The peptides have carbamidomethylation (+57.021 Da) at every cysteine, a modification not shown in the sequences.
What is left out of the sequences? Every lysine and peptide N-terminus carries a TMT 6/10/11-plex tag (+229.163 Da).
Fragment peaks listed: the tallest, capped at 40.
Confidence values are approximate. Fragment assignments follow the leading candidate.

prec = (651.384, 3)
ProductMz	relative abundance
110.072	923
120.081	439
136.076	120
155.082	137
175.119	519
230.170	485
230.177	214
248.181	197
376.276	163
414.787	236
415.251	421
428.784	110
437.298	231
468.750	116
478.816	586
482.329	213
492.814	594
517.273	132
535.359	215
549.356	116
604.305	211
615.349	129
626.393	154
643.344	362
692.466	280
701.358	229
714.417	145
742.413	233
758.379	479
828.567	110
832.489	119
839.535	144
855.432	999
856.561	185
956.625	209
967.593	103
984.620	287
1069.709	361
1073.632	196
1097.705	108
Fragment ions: immonium F = 120.081, int. PG = 155.082, y1 = 175.119, whole tag = 230.170, b5^2 = 428.784, b2-NH3 = 482.329, b6^2 = 492.814, y5 = 517.273, b7^2 = 549.356, y6 = 604.305, b9^2 = 626.393, b4-NH3 = 692.466, y7 = 701.358, y8 = 758.379, a5 = 828.567, b5-NH3 = 839.535, y9 = 855.432, b5 = 856.561, a6 = 956.625, b6-NH3 = 967.593, b6 = 984.620, a7 = 1069.709, b7 = 1097.705
Best hit: LRPLFQLPGPSAAAER
Match probability: 99%
Mods: only the fixed ones | Molecular formula: C86[13C]4H147N24[15N]O23 | Explained intensity: 59% | Bond coverage: 8 of 15 | Protein match: Protein phosphatase 1 regulatory subunit 3G (PPP1R3G, B7ZBB8) | Stretches of unproven order: L1-F5, A12-E15

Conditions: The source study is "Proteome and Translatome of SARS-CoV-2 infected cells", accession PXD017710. Sample from Homo sapiens. Conditions of this sample: run type: fraction series; material: cells; fraction: 8. Digestion: trypsin. The measurements used Q Exactive HF as the mass spectrometer and HCD for fragmentation.